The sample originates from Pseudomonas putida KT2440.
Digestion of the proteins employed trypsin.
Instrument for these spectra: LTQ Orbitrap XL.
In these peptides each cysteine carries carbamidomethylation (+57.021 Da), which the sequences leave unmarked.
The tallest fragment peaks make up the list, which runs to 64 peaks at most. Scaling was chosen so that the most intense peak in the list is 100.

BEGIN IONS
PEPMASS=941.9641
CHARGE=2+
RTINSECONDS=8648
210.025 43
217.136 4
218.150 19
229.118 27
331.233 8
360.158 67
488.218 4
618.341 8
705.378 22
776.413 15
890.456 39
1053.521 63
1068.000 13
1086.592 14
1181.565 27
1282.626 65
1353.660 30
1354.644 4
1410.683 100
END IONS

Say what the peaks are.
1410.683 = y(14); 360.158 = b(3); 1282.626 = y(12); 1053.521 = y(10); 890.456 = y(9); 1353.660 = y(13); 229.118 = b(2); 705.378 = y(7); 218.150 = y(2); 776.413 = y(8); 618.341 = y(6); 331.233 = y(3)

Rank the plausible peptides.
LDMLGATQYNASSAEIAK [99%]